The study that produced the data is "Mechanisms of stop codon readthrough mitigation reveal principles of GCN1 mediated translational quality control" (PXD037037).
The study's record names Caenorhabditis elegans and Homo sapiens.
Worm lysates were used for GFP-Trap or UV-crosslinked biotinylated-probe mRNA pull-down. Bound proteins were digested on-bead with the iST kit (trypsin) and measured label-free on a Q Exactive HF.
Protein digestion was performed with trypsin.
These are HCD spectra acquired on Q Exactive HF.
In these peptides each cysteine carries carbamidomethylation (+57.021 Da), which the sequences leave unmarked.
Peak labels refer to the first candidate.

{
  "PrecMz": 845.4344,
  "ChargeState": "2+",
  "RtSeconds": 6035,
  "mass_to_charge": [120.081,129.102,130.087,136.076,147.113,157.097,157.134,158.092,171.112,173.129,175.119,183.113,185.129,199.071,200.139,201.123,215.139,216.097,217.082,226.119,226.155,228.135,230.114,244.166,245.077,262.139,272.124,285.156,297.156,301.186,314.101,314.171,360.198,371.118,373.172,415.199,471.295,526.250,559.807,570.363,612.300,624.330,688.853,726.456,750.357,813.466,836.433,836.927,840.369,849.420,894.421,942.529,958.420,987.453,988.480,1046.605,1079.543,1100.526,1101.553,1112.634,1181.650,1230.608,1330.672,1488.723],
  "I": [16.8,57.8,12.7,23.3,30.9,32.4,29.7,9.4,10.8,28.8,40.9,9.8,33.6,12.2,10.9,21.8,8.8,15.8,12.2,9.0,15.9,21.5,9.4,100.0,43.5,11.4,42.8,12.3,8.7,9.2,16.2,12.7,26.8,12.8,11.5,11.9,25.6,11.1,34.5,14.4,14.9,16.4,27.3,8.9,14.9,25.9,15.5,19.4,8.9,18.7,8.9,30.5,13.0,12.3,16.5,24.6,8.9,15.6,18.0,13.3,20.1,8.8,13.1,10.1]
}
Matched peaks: 175.119 -> y1 +R, 360.198 -> y3 +NA, 750.357 -> y6 +NFE, 849.420 -> y7 +V, 559.807 -> y9²⁺ +LR, 624.330 -> y10²⁺ +E, 688.853 -> y11²⁺ +E, 185.129 -> b2 +AL, 314.171 -> b3 +E, 1330.672 -> b11, 158.092 -> y1-NH3, 988.480 -> y8-NH3, 1230.608 -> y10-NH3, 1488.723 -> y12-NH3, 157.134 -> a2, 836.433 -> precursor-H2O²⁺, 836.927 -> precursor-NH3²⁺, 120.081 -> imm(F)
Sequence: ALEEELRVNFENAR
Estimated confidence: 99%
Mods: none | Molecular formula: C72H116N22O25 | Share of listed intensity explained: 29% | Backbone bonds with an ion: 8 of 13 | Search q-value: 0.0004 | Source protein: Lysosome-Related Organelle protein (lro-1, Q23179) | Protein positions: 38-51 | Measured neutral mass: 1688.854 Da